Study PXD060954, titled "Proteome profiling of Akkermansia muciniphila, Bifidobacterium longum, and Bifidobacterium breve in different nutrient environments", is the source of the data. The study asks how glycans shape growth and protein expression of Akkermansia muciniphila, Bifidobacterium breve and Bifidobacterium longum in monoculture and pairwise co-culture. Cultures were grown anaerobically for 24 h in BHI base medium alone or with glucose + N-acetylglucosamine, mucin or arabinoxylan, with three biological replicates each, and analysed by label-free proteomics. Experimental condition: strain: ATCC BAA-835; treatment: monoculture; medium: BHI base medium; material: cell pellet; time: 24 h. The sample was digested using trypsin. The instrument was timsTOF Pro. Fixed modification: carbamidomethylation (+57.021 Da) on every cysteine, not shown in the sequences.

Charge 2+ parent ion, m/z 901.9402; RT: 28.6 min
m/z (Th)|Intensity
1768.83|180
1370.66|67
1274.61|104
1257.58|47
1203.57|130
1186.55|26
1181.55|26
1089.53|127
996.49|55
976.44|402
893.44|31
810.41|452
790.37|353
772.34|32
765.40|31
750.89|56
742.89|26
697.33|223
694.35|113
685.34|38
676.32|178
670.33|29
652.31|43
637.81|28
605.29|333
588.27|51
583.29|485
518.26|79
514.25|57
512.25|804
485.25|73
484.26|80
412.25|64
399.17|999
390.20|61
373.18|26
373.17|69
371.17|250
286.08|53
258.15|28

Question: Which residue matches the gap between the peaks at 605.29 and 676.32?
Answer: The distance between the peaks is 71.03, which fits the residue mass of alanine (A), 71.04.

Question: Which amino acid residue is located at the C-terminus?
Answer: The residue is lysine (K).

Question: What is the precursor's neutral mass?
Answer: With 1.00728 as the proton mass, (m/z − 1.00728) × 2 = 1801.866 Da.

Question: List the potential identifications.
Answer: CAAIIANLWNASQNEK (0.99)

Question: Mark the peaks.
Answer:
* 390.20 = y3
* 518.26 = y4
* 605.29 = y5
* 676.32 = y6
* 790.37 = y7
* 976.44 = y8
* 1089.53 = y9
* 1203.57 = y10
* 1274.61 = y11
* 637.81 = y11++
* 694.35 = y12++
* 750.89 = y13++
* 258.15 = y2-H2O
* 373.17 = y3-NH3
* 1186.55 = y10-NH3
* 1257.58 = y11-NH3
* 1370.66 = y12-NH3
* 685.34 = y12-H2O++
* 697.33 = b7-NH3
* 810.41 = b8-NH3
* 996.49 = b9-NH3
* 893.44 = precursor-NH3++
* 412.25 = int IIAN
* 485.25 = int ANLW

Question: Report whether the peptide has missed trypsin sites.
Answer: No missed cleavages.

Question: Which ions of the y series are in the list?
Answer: y3, y4, y5, y6, y7, y8, y9, y10, y11, y12 and y13.

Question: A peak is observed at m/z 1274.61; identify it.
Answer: The signal at m/z 1274.61 is annotated y11: the last 11 residues (ANLWNASQNEK), charge 1+.